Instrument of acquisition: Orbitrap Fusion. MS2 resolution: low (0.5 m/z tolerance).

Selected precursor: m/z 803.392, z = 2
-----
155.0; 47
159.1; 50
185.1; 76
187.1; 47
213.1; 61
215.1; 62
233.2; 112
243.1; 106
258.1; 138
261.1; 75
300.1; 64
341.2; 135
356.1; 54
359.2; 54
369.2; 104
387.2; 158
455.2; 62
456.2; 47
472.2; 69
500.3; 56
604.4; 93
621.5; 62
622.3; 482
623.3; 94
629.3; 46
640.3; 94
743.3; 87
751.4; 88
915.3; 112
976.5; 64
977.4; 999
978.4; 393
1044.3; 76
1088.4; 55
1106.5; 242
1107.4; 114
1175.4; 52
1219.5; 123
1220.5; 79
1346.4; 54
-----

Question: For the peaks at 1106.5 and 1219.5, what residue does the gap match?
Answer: The gap comes to 113.0. The residue that fits is leucine or isoleucine (L/I), residue mass 113.1.

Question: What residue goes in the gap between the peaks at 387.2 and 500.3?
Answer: The step is 113.1; leucine or isoleucine (L/I) has residue mass 113.1 and matches it.

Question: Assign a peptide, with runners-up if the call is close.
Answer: SGLELEPEEPPGWR(+10.01), probability 99%

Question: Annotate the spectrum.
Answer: 185.1 y1, 622.3 y5, 751.4 y6, 977.4 y8, 1106.5 y9, 1219.5 y10, 258.1 b3, 387.2 b4, 500.3 b5, 629.3 b6, 604.4 y5-H2O, 1088.4 y9-H2O, 369.2 b4-H2O, 359.2 a4, 472.2 a5, 159.1 imm. W, 623.3 y5 iso1, 978.4 y8 iso1, 1107.4 y9 iso1, 1220.5 y10 iso1

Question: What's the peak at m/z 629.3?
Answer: The ion at m/z 629.3 is b6, corresponding to the first 6 residues (SGLELE), charge 1+.

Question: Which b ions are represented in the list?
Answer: b3, b4, b5 and b6.

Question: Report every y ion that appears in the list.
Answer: y1, y5, y6, y8, y9 and y10.